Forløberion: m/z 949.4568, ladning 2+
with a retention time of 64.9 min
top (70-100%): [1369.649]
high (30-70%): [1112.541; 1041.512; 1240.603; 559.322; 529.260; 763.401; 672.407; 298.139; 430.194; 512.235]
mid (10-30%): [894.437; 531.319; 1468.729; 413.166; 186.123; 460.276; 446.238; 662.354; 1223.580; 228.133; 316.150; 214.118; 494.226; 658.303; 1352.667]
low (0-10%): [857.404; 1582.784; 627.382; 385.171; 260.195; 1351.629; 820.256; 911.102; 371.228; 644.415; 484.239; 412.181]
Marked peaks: int NV-28 (186.123), int NV (214.118), int IN (228.133), y2 (260.195), b3-18 (298.139), b3 (316.150), y3-18 (371.228), b4-18 (412.181), b4-17 (413.166), b4 (430.194), y4 (460.276), b5-17 (512.235), b5 (529.260), y5 (531.319), b6 (658.303), y6 (662.354), y7 (763.401), b8 (857.404), y8 (894.437), y9 (1041.512), y10 (1112.541), y11-17 (1223.580), y11 (1240.603), y12-18 (1351.629), y12 (1369.649), y13 (1468.729), y14 (1582.784)
Leading candidate: N[+0.9840]SINVEQAFMTMAAEIK, probability 95%
Modifications: deamidation on N1
Chemical formula: C81H132N20O28S2
Matched intensity: 81%
Bonds covered: 12 of 16
Order not fixed by the main ion series: N1-I3, A14-E15, I16-K17

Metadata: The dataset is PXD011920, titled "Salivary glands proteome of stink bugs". Salivary glands of four mature females per species dissected, sonicated in extraction buffer, centrifuged; reduced, alkylated, 2D Clean-Up Kit, in-solution trypsin digestion; nanoLC-ESI Q Exactive Plus, positive mode. Sample details: material: salivary glands (mature females); extract: soluble protein, trypsin digest. The digest was prepared with trypsin. Instrument: Q Exactive Plus.